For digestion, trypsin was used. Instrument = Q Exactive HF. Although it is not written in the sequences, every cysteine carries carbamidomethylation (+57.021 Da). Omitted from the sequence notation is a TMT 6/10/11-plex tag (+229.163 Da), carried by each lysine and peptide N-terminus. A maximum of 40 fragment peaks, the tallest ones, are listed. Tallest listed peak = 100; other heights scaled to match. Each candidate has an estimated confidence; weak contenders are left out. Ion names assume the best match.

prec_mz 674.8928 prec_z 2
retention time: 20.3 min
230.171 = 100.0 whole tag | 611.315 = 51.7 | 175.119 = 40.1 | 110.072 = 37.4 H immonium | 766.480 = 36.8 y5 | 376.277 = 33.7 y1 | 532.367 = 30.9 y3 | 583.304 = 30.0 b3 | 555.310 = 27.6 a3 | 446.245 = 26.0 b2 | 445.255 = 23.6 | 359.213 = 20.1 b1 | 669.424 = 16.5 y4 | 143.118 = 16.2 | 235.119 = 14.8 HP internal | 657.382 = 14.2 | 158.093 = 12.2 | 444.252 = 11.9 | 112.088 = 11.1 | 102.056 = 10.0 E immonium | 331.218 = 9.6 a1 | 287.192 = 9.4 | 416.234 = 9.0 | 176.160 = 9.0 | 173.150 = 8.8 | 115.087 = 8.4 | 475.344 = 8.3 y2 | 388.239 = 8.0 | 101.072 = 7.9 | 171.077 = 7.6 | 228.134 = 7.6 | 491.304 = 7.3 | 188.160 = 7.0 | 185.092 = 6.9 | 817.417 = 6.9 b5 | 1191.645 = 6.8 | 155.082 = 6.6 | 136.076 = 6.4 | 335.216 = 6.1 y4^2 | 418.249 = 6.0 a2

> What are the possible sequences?
#1 ESHPHGVK - 99%

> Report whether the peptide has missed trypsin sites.
There are none.

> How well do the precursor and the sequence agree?
The theoretical value, m/z 674.8905, yields a relative error of +3.4 ppm.

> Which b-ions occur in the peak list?
b1, b2, b3 and b5.

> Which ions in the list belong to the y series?
y1, y2, y3, y4 and y5.